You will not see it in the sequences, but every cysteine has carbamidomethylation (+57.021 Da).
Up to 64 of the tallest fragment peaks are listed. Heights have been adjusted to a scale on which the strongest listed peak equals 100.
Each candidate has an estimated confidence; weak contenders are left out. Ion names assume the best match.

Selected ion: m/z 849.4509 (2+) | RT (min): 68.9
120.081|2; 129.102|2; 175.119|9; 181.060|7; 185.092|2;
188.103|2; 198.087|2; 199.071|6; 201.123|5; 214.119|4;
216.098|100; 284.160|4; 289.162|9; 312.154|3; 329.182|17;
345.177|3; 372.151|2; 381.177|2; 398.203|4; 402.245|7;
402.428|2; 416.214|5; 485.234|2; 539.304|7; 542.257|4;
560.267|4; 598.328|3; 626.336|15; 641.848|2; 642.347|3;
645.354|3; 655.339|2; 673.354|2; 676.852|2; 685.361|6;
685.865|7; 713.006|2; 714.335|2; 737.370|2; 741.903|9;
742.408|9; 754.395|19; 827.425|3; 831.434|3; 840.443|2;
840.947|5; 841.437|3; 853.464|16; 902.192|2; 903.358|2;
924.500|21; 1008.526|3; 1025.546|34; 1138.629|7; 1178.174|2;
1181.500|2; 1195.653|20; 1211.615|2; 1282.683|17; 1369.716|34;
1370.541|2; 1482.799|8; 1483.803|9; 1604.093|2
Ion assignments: {"175.12": "y1 +R", "289.16": "y2 +N", "402.25": "y3 +L", "539.30": "y4 +H", "626.34": "y5 +S", "754.40": "y6 +Q", "853.46": "y7 +V", "924.50": "y8 +A", "1025.55": "y9 +T", "1138.63": "y10 +L", "1195.65": "y11 +G", "598.33": "y11 2+", "1282.68": "y12 +S", "641.85": "y12 2+", "1369.72": "y13 +S", "685.36": "y13 2+", "1482.80": "y14 +I", "741.90": "y14 2+", "216.10": "b2 +SQ", "329.18": "b3 +I", "416.21": "b4 +S", "560.27": "b6 +SG", "673.35": "b7 +L", "737.37": "y6-NH3", "1008.53": "y9-NH3", "676.85": "y13-NH3 2+", "198.09": "b2-H2O", "199.07": "b2-NH3", "312.15": "b3-NH3", "398.20": "b4-H2O", "485.23": "b5-H2O", "542.26": "b6-H2O", "655.34": "b7-H2O", "827.43": "b9-H2O", "188.10": "a2", "645.35": "a7", "840.44": "p-H2O 2+", "201.12": "int. IS", "345.18": "int. ISSG", "642.35": "y12 2+ isotope", "685.87": "y13 2+ isotope", "742.41": "y14 2+ isotope", "1483.80": "y14 isotope"}
Best candidate: SQISSGLTAVQSHLNR (prob. 99%)
Elemental formula: C70H120N24O25 | Calculated mass: 1696.8856 Da | Error: +0.9 ppm | Backbone bonds with an ion: 14 of 15 | Protein match: Tyrosine kinases (A0A0F7SIE6) | Taxon: Phaffia rhodozyma | Measured neutral mass: 1696.887 Da | Residues the ladder does not order: S1-Q2

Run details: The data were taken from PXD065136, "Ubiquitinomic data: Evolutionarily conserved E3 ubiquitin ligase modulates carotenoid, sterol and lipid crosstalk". The sample under study is from Phaffia rhodozyma. Sample conditions: strain: CBS 6938; genotype: wild type; material: cells; time: 12 h culture; extract: K-ε-GG ubiquitin remnant peptide enrichment. Proteolysis: trypsin. The instrument in this experiment was Q Exactive HF-X; ions were fragmented by HCD.